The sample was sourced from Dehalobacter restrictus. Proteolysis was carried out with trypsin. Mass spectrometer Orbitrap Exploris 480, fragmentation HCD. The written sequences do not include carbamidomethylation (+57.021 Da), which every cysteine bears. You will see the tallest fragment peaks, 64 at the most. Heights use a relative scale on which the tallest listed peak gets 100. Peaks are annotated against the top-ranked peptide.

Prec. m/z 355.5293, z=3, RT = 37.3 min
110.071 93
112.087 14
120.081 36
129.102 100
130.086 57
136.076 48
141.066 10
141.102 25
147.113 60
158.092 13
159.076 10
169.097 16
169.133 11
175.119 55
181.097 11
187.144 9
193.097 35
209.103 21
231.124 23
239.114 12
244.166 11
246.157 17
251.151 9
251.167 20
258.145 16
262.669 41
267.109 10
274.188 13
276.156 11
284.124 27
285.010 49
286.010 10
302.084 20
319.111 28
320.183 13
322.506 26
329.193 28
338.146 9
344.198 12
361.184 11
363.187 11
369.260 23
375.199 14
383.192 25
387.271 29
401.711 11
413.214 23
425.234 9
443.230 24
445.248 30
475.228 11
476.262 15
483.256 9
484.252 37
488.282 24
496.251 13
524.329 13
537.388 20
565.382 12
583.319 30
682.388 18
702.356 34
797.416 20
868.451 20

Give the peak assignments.
147.113 = y1 +K, 276.156 = y2 +E, 413.214 = y3 +H, 484.252 = y4 +A, 583.319 = y5 +V, 682.388 = y6 +V, 797.416 = y7 +D, 868.451 = y8 +A, 483.256 = y9++ +P, 322.506 = y9+++, 383.192 = b4, 129.102 = y1-H2O, 130.086 = y1-NH3, 258.145 = y2-H2O, 169.133 = a2, 284.124 = internal PAD, 338.146 = internal AHE, 110.071 = imm(H)

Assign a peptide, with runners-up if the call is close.
VPADVVAHEK (very strong, 99%)